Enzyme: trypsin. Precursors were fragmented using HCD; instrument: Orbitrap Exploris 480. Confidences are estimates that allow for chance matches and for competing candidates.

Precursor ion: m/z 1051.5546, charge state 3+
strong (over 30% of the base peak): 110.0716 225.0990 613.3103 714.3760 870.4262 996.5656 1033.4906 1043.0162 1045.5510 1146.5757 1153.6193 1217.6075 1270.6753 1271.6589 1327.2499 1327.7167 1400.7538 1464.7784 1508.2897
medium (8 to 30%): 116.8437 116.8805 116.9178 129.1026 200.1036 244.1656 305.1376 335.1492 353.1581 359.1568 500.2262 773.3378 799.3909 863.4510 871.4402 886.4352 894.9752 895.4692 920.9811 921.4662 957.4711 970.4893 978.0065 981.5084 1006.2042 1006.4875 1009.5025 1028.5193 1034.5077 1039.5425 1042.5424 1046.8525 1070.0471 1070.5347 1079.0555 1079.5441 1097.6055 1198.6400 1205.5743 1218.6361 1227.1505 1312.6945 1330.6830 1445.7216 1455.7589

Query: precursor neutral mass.
Using (m/z − 1.00728) × 3, the mass is 3151.642 Da.

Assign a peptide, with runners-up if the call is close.
HSQFISFPIRVDGEQVNTTPALWREPK
Match confidence: 99%

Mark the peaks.
110.0716 immonium H, 129.1026 y1-H2O, 225.0990 b2, 244.1656 y2, 335.1492 b3-H2O, 353.1581 b3, 500.2262 b4, 613.3103 b5, 714.3760 b12^2+, 863.4510 y15^2+, 871.4402 b15^2+, 920.9811 b16^2+, 970.4893 y17^2+, 978.0065 b17^2+, 996.5656 y8, 1028.5193 b18^2+, 1039.5425 b9-H2O, 1045.5510 p-H2O^3+, 1070.0471 b19-H2O^2+, 1070.5347 b19-NH3^2+, 1079.0555 b19^2+, 1097.6055 y9, 1153.6193 y20^2+, 1218.6361 y21-NH3^2+, 1227.1505 y21^2+, 1270.6753 y22^2+, 1400.7538 y24^2+, 1455.7589 y25-H2O^2+, 1464.7784 y25^2+, 1508.2897 y26^2+
Probably co-isolated: TEQADLDLALYAGHGEFPR, 2+, precursor 1052.01. Ions: 359.1568 b3, 773.3378 b7, 799.3909 y7, 870.4262 y8, 1033.4906 y9, 1146.5757 y10, 1217.6075 y11, 1445.7216 y13